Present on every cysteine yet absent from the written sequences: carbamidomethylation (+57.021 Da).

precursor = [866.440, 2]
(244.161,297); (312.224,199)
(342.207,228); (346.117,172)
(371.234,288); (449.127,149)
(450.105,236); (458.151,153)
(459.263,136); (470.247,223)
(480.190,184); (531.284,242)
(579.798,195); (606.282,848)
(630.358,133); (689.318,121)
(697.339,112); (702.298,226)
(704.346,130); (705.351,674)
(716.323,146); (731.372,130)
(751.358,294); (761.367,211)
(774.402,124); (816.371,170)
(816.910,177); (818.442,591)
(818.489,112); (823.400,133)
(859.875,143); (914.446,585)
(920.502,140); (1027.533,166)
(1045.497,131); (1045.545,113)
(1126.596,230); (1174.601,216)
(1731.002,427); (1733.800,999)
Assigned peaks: 342.21 = b(3), 459.26 = y(7)²⁺, 606.28 = y(4), 705.35 = y(5), 751.36 = y(12)-H2O²⁺, 816.91 = y(13)²⁺, 818.44 = y(6), 914.45 = b(8), 1027.53 = b(9), 1045.55 = y(8), 1126.60 = b(10), 1174.60 = y(9)
Likeliest peptide: VLESEEQVLVMYHR
Conf.: 99%
Could also be: n/a
Mods: none; Chemical formula: C76H122N20O24S; Calculated mass: 1730.8662 Da; Protein match: Cullin-2 (CUL2, Q13617); Position in protein: 76-89; Species: Homo sapiens; Observed mass: 1730.865 Da; Order not shown by the fragments: L2-E3, S4-E5, M11-R14

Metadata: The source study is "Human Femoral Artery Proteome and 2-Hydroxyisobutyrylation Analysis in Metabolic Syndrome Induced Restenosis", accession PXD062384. The analysed material came from Homo sapiens. Protein digestion was performed with trypsin. Instrument: timsTOF Pro. Fragments with a clear isotope pattern were recalculated as singly charged ions.